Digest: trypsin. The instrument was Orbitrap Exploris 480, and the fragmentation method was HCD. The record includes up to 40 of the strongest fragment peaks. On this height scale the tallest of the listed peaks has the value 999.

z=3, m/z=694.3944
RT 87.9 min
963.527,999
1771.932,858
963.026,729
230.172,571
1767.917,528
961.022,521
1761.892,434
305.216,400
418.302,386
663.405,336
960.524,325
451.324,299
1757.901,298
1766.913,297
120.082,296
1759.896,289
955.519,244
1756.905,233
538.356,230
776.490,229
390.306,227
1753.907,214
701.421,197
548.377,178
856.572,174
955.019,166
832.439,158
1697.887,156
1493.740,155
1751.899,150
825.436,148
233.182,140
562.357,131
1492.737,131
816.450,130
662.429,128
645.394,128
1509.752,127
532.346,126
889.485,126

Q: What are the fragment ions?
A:
305.22 cleaved tag
418.30 b1
663.41 b4
451.32 y1
120.08 imm(F)
955.52 y5-NH3
538.36 y2
776.49 b5
390.31 a1
701.42 y3
832.44 y12++
562.36 b3
816.45 y4
645.39 b4-H2O

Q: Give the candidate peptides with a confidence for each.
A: (tmtpro)-IGSTIFGERDYSK(tmtpro), probability 0.99

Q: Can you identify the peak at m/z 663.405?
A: Ion b4 is the peak at m/z 663.405: the first 4 residues (IGST), charge 1+.

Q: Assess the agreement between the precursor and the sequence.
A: Referenced to the computed m/z of 694.3889, the error is +7.9 ppm.

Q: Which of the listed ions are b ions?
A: b1, b3, b4 and b5.